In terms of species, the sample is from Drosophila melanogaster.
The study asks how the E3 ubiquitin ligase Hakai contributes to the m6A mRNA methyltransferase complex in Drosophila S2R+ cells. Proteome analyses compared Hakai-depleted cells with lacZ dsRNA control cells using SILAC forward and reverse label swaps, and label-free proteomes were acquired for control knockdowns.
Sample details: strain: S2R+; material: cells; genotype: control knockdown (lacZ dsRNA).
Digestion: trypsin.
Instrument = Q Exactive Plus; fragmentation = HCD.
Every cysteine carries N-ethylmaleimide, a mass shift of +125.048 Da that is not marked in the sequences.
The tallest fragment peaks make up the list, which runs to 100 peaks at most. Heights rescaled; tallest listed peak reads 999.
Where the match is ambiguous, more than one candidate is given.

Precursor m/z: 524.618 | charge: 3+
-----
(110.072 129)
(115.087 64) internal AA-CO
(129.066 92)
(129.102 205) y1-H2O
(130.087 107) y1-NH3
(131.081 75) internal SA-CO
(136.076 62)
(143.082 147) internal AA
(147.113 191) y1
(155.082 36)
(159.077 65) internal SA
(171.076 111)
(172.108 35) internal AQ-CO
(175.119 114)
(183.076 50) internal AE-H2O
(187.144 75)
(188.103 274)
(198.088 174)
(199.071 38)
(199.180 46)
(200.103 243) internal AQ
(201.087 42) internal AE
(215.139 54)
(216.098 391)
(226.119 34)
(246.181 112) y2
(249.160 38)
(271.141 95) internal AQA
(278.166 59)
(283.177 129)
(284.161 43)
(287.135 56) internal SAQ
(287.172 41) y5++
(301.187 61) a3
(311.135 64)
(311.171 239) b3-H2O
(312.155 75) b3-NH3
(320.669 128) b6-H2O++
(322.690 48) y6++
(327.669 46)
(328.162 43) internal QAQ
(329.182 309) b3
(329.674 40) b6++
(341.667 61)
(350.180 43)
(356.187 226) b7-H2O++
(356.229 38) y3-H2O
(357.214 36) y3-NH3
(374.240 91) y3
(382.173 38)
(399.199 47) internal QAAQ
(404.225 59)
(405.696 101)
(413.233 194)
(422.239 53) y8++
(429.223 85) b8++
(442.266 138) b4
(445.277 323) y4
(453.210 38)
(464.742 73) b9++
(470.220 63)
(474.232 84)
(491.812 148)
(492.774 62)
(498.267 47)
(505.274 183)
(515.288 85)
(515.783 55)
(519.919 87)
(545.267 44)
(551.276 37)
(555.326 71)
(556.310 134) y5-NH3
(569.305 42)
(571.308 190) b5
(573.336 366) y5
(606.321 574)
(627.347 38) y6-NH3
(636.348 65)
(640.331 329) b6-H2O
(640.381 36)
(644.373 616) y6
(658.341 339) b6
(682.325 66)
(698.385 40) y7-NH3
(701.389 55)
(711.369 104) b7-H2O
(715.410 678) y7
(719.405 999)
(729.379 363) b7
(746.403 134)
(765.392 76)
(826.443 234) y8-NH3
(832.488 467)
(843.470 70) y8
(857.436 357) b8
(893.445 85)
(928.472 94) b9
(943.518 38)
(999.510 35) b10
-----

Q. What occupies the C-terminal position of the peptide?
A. K, lysine.

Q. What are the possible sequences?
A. KAELESAQAAQAQVK
Estimated confidence: 0.99
Runners-up: -
Probably mixed in: NTILTTTQR/2 at m/z 524.29, with y1 (175.119) | b2 (216.098) | y3 (404.225) | y4 (505.274) | y5 (606.321) | y6 (719.405) | y7 (832.488)